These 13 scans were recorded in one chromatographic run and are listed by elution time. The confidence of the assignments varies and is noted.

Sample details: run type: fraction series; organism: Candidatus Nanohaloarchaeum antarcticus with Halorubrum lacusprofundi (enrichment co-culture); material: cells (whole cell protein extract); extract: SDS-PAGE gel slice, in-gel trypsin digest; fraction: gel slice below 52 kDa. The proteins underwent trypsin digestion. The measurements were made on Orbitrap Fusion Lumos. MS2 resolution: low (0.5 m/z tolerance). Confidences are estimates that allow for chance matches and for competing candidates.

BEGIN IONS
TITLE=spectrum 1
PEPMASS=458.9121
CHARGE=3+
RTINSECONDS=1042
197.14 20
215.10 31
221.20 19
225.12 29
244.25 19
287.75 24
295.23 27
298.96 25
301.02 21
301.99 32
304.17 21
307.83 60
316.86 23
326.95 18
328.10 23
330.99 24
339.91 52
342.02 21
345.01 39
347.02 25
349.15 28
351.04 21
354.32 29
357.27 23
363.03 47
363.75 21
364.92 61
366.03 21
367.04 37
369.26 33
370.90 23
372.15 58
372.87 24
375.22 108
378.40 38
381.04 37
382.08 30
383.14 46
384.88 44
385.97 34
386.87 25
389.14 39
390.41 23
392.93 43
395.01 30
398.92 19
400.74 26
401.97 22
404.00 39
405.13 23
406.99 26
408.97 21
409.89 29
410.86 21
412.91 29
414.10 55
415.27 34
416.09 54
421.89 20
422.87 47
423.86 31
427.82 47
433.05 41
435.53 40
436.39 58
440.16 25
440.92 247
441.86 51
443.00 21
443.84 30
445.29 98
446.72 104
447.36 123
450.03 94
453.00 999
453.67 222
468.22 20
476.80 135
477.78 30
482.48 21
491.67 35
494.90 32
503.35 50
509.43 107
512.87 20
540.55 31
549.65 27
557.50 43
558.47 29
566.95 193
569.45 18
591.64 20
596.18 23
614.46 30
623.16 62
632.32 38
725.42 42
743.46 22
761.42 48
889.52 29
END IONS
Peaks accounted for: 632.32 (y5) | 761.42 (y6) | 357.27 (b3) | 453.00 (precursor-18(3+))
Peptide call: DQLKEEKLESR [0.35]

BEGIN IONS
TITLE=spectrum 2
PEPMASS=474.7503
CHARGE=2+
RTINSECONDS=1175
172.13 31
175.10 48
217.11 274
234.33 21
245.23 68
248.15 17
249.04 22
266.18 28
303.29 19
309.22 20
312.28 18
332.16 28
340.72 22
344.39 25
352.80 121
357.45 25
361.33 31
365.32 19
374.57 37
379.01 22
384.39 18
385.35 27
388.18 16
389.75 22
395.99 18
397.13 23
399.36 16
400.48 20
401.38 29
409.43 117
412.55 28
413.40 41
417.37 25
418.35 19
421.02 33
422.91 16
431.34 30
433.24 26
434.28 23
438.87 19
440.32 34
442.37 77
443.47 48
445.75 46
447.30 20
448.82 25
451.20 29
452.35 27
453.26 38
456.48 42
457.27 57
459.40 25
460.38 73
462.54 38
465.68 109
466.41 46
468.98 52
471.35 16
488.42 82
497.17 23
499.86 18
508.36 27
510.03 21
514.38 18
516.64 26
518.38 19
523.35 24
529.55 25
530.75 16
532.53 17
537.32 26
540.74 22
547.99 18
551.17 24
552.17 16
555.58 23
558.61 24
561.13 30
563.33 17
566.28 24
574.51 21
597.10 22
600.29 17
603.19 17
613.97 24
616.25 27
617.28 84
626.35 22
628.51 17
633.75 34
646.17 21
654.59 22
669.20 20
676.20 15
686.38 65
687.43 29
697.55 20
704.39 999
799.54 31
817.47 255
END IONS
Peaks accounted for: 175.10 (y1) | 488.42 (y4) | 617.28 (y5) | 704.39 (y6) | 352.80 (y6(2+)) | 817.47 (y7) | 409.43 (y7(2+)) | 245.23 (b2) | 332.16 (b3) | 686.38 (y6-18) | 217.11 (a2) | 465.68 (precursor-18(2+))
Peptide call: MLSENAKR [0.98]

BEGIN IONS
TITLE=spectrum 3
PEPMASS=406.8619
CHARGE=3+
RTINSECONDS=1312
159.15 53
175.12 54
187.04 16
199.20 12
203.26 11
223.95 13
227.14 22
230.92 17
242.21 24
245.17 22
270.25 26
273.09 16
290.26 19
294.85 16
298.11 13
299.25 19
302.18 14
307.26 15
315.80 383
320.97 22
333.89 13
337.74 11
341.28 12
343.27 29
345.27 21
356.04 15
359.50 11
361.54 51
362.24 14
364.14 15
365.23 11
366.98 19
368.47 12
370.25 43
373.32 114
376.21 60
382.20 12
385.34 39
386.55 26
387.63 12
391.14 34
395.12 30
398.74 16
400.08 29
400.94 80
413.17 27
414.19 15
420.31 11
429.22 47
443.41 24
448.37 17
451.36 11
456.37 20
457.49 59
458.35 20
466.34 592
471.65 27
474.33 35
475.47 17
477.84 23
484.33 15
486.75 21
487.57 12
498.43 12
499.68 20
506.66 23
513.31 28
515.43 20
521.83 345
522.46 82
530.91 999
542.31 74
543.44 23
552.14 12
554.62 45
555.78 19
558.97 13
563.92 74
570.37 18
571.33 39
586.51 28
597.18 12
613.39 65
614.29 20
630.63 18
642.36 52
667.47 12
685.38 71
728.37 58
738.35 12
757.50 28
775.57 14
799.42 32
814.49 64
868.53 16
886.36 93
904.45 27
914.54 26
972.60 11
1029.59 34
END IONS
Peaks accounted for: 175.12 (y1) | 315.80 (y5(2+)) | 373.32 (y6(2+)) | 466.34 (y8(2+)) | 530.91 (y9(2+)) | 159.15 (b2) | 474.33 (b5) | 429.22 (y3-17) | 542.31 (y4-17) | 521.83 (y9-18(2+)) | 522.46 (y9-17(2+) or b10(2+)) | 400.94 (precursor-18(3+)) | 543.44 (y4-17 iso1)
Peptide call: GTEDADALRDR [0.98]

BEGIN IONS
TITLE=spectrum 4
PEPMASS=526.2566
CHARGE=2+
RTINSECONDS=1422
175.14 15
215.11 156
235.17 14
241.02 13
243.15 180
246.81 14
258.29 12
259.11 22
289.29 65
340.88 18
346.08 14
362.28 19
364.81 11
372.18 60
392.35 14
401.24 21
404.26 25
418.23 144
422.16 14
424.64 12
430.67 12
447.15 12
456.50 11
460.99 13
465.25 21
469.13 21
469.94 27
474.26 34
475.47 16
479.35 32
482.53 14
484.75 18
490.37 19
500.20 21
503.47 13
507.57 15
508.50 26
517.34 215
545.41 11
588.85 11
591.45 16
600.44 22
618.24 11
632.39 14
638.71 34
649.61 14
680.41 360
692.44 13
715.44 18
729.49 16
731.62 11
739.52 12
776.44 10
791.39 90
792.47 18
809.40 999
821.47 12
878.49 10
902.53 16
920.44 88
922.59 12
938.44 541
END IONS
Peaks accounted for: 289.29 (y2) | 418.23 (y3) | 259.11 (y4(2+)) | 680.41 (y5) | 809.40 (y6) | 938.44 (y7) | 469.94 (y7(2+)) | 243.15 (b2) | 372.18 (b3) | 401.24 (y3-17) | 500.20 (y4-17) | 791.39 (y6-18) | 920.44 (y7-18) | 215.11 (a2) | 792.47 (y6-18 iso1)
Peptide call: IEEYVENR [0.98]

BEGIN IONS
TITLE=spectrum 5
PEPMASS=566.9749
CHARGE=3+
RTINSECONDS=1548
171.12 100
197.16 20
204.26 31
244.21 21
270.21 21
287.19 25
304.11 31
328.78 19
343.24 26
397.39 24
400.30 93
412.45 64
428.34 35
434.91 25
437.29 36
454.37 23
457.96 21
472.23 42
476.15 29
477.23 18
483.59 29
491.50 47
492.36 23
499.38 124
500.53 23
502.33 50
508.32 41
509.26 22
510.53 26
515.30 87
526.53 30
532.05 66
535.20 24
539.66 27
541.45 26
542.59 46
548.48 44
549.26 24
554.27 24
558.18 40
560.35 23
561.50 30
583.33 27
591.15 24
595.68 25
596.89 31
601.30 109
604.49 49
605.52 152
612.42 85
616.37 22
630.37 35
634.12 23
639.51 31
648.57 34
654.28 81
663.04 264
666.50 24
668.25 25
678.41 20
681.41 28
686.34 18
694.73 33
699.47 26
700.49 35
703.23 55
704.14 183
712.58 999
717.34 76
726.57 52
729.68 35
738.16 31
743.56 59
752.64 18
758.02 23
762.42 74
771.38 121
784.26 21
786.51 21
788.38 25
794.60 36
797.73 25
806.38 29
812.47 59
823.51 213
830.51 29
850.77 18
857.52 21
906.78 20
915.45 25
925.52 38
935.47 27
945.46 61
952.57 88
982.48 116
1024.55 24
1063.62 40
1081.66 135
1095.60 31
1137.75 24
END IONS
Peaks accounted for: no assignments
Peptide call: none found

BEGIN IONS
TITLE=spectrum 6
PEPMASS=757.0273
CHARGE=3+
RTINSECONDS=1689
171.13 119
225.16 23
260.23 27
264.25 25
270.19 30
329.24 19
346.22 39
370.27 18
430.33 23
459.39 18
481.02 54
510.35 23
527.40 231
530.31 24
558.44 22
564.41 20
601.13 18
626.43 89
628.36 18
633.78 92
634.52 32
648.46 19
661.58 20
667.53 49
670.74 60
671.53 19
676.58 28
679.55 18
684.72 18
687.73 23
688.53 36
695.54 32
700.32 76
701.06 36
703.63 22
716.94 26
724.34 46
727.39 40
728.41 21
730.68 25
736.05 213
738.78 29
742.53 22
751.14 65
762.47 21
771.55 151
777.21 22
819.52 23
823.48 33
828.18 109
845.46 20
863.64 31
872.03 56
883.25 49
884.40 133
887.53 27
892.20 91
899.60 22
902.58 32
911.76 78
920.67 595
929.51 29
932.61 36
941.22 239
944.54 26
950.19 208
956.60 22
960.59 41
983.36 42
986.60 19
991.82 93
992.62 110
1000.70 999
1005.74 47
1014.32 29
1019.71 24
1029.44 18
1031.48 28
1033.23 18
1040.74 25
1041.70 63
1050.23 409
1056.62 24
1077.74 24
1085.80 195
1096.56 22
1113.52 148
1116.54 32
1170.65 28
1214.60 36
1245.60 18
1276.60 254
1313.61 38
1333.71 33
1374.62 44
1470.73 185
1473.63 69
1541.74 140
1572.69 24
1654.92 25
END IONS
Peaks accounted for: no assignments
Peptide call: no peptide assigned

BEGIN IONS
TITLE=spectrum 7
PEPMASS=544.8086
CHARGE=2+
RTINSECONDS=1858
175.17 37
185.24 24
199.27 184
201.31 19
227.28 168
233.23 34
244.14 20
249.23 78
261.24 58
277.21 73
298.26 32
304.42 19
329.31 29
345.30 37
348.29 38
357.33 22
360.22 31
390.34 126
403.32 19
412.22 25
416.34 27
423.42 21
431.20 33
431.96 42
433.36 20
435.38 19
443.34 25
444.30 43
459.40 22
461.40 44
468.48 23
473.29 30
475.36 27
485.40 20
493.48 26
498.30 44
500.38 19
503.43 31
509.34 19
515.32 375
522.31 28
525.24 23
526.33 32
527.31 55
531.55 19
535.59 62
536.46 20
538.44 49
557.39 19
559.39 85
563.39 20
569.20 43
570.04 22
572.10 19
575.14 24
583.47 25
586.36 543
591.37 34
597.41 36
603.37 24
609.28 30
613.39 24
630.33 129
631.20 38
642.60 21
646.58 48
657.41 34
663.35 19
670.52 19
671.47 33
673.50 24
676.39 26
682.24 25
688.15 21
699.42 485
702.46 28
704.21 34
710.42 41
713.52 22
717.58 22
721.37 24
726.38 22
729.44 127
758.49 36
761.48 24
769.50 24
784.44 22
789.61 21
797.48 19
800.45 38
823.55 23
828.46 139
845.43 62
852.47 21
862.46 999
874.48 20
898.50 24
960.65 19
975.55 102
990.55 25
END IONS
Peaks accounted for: 175.17 (y1) | 515.32 (y4) | 586.36 (y5) | 699.42 (y6) | 862.46 (y7) | 975.55 (y8) | 227.28 (b2) | 390.34 (b3) | 503.43 (b4) | 671.47 (b6) | 498.30 (y4-17) | 845.43 (y7-17) | 485.40 (b4-18) | 199.27 (a2)
Peptide call: LLYLAPNER [0.99]

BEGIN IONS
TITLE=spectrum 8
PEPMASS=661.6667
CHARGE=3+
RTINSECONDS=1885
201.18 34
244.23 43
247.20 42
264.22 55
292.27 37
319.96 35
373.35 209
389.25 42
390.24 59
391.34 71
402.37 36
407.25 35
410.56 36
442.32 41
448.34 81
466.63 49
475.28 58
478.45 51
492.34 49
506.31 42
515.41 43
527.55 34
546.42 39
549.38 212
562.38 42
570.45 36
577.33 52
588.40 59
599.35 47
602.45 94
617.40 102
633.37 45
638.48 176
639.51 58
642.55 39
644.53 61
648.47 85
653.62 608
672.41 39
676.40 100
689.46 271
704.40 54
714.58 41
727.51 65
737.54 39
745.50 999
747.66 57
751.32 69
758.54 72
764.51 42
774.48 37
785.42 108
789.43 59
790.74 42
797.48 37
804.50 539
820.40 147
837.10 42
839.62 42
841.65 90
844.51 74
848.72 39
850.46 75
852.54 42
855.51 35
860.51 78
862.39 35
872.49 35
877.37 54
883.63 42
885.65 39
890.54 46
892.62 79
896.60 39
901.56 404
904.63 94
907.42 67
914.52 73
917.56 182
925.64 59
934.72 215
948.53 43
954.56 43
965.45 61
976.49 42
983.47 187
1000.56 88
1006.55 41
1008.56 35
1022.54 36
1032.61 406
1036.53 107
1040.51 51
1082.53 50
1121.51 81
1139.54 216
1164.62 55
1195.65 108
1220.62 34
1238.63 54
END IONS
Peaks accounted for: 391.34 (y3) | 448.34 (y4) | 549.38 (y5) | 648.47 (y6) | 745.50 (y7) | 844.51 (y8) | 901.56 (y9) | 1000.56 (y10) | 820.40 (b7) | 983.47 (b8) | 1082.53 (b9) | 1139.54 (b10) | 1238.63 (b11) | 727.51 (y7-18) | 917.56 (y17-18(2+)) | 965.45 (b8-18) | 1121.51 (b10-18) | 1220.62 (b11-18) | 373.35 (y7(2+) or y3-18)
Peptide call: MTKEQSDYVGVPVTGPFK [0.99]

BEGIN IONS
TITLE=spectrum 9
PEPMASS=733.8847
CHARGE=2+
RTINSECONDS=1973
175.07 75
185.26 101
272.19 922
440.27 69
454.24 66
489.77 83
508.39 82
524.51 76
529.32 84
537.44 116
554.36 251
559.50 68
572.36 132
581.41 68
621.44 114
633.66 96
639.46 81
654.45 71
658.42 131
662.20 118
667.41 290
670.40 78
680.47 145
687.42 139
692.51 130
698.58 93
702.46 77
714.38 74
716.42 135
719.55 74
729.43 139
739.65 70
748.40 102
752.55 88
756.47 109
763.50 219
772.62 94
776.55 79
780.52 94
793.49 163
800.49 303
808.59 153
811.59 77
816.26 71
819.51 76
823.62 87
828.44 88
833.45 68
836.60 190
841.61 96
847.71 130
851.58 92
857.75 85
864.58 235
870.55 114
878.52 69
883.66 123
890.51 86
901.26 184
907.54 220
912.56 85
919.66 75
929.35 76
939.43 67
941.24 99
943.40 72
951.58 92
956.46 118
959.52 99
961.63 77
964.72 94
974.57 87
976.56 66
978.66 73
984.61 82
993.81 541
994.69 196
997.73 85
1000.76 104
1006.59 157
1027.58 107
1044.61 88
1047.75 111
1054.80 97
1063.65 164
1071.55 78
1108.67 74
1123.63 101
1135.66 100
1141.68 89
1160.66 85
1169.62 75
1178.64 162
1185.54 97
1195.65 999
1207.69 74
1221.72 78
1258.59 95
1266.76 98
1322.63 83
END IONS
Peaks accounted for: 175.07 (y1) | 272.19 (y2) | 572.36 (y5) | 687.42 (y6) | 800.49 (y7) | 1027.58 (y9) | 1141.68 (y10) | 440.27 (b4) | 554.36 (b5) | 667.41 (b6) | 780.52 (b7) | 1195.65 (b11) | 670.40 (y6-17) | 1123.63 (y10-18) | 763.50 (b7-17) | 878.52 (b8-17) | 1063.65 (b10-17) | 1178.64 (b11-17)
Peptide call: [Gln->pyro-Glu]-QTINNILDGKDPR [0.85]

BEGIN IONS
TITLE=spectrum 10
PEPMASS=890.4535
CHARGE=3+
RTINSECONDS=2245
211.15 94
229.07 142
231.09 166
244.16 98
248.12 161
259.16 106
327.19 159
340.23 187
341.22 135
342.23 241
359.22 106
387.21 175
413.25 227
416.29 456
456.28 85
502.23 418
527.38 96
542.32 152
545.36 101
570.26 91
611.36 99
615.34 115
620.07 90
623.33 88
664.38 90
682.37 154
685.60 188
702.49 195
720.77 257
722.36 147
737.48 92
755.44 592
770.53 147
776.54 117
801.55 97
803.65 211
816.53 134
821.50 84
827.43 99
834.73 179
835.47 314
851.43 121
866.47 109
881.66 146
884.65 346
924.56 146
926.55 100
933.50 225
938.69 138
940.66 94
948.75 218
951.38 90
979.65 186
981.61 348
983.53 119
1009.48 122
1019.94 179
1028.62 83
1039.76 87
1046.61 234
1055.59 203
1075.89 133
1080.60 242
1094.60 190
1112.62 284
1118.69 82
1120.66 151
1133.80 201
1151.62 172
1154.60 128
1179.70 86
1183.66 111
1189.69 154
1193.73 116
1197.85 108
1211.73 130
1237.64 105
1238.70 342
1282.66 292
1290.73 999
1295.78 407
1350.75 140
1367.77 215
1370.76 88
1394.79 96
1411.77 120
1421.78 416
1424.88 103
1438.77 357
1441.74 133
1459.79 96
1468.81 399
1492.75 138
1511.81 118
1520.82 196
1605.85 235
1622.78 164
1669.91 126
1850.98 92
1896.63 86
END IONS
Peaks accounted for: no assignments
Peptide call: unknown

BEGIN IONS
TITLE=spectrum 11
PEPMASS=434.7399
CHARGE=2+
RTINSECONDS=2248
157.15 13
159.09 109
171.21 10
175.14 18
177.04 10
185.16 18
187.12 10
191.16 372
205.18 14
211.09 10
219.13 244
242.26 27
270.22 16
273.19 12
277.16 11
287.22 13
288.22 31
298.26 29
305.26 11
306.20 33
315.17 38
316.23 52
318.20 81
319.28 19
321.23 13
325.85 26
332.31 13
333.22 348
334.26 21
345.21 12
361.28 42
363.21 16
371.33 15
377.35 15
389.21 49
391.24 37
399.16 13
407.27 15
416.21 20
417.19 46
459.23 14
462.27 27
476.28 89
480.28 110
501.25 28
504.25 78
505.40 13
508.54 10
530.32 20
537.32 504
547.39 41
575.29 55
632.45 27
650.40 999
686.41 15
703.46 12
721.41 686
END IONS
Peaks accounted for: 333.22 (y2) | 480.28 (y3) | 537.32 (y4) | 650.40 (y5) | 325.85 (y5(2+)) | 721.41 (y6) | 219.13 (b2) | 389.21 (b4) | 316.23 (y2-17) | 462.27 (y3-18) | 632.45 (y5-18) | 191.16 (a2) | 159.09 (immonium W)
Peptide call: FALGFWK [0.90]

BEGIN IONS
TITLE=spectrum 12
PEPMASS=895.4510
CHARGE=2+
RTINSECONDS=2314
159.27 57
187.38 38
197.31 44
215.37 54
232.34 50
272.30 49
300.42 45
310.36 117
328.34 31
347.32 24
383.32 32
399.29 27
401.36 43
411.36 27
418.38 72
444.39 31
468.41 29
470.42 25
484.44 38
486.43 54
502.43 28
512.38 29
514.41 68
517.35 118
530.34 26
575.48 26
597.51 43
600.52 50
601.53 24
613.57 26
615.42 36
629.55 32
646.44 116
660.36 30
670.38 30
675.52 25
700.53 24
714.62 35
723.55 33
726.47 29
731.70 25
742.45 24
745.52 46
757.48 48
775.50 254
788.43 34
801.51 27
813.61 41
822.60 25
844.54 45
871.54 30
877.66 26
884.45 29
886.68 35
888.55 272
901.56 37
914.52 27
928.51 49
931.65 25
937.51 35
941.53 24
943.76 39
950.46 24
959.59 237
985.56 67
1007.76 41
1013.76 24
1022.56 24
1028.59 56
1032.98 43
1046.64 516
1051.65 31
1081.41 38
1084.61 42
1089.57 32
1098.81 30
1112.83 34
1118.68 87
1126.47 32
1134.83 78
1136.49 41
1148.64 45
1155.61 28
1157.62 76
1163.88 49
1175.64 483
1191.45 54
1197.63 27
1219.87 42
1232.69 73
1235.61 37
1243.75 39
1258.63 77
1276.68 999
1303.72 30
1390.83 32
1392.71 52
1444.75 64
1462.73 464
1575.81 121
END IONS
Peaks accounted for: no assignments
Peptide call: unidentified

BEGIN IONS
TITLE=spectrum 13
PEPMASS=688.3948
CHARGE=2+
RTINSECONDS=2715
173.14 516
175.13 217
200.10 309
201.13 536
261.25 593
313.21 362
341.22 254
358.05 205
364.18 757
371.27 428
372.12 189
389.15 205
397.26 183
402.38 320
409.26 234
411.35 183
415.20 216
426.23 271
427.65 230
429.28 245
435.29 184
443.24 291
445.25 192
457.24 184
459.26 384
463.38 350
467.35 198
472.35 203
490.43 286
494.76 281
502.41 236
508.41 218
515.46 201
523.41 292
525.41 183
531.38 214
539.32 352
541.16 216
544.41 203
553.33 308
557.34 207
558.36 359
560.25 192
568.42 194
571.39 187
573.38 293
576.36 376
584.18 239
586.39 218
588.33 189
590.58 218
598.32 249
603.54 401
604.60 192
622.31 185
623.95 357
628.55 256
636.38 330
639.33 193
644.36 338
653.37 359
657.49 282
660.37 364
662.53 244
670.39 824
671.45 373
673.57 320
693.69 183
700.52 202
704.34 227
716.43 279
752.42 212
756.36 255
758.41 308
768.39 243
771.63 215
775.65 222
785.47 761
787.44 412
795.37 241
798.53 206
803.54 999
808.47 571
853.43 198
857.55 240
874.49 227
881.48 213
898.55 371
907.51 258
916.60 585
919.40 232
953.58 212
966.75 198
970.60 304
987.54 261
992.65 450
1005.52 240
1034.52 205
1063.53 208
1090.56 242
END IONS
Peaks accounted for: 261.25 (y2) | 389.15 (y3) | 573.38 (y5) | 201.13 (b2) | 364.18 (b3) | 463.38 (b4) | 576.36 (b5) | 803.54 (b7) | 916.60 (b8) | 987.54 (b9) | 443.24 (y4-17) | 445.25 (b4-18) | 558.36 (b5-18) | 785.47 (b7-18) | 898.55 (b8-18) | 173.14 (a2) | 435.29 (a4)
Peptide call: TVYVLNLLAQLE [0.95]